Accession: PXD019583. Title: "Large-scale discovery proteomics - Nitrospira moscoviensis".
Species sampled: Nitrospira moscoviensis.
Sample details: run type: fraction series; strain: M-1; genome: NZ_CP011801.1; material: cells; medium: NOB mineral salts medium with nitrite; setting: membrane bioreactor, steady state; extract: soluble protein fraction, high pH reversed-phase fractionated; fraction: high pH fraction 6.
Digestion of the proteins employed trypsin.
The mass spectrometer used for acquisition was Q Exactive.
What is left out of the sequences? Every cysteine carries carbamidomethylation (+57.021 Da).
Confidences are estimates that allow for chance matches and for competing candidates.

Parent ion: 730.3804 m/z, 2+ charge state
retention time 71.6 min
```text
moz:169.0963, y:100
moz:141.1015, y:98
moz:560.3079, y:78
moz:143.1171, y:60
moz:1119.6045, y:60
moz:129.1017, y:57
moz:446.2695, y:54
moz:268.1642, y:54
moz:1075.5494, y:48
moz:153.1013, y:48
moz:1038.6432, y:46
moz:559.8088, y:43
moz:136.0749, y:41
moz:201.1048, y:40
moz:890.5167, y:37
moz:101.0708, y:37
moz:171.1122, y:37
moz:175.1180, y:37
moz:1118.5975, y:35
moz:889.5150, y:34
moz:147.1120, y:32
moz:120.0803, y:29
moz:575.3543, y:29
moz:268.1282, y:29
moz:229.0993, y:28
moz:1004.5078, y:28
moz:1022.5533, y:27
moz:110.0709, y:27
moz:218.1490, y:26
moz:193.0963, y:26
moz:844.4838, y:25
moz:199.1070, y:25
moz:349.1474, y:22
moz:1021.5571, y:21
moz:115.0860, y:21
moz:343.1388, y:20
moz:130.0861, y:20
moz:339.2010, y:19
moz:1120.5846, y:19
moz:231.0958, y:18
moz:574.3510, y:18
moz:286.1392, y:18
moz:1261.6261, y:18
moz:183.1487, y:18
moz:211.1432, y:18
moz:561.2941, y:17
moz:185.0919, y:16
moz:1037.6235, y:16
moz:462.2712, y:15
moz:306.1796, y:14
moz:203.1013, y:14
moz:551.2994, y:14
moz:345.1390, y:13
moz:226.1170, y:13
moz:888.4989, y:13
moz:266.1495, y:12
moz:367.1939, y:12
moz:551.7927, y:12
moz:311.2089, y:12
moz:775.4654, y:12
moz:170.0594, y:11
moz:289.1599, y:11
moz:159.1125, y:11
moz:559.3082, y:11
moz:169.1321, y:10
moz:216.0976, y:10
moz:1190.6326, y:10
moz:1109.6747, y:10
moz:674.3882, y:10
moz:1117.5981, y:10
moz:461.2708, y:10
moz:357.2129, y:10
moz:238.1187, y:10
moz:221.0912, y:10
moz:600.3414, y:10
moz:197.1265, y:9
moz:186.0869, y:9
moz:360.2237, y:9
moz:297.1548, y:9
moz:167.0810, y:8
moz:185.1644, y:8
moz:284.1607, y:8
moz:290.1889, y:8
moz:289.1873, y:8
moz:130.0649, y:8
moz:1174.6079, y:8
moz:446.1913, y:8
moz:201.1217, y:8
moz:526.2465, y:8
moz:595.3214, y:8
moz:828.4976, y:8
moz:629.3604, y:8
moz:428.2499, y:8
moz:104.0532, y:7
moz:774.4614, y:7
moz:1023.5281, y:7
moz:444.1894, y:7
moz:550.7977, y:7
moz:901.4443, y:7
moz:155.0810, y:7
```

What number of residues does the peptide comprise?
Number of residues: 14.

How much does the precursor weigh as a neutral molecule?
1458.746 Da, obtained as 2 × (m/z − 1.00728).

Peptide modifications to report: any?
None.

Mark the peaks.
171.1122 → a2
175.1180 → y1
199.1070 → b2
268.1282 → b3-H2O
286.1392 → b3
367.1939 → b4-H2O
446.2695 → y4
561.2941 → y5
674.3882 → y6
844.4838 → y8
1004.5078 → y9
1075.5494 → y10
1174.6079 → y11

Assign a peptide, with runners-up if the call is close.
TPSVACGILDGITR (very strong)

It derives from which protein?
branched-chain-amino-acid transaminase (ilvE, A0A0K2GI80), residues 202 to 215.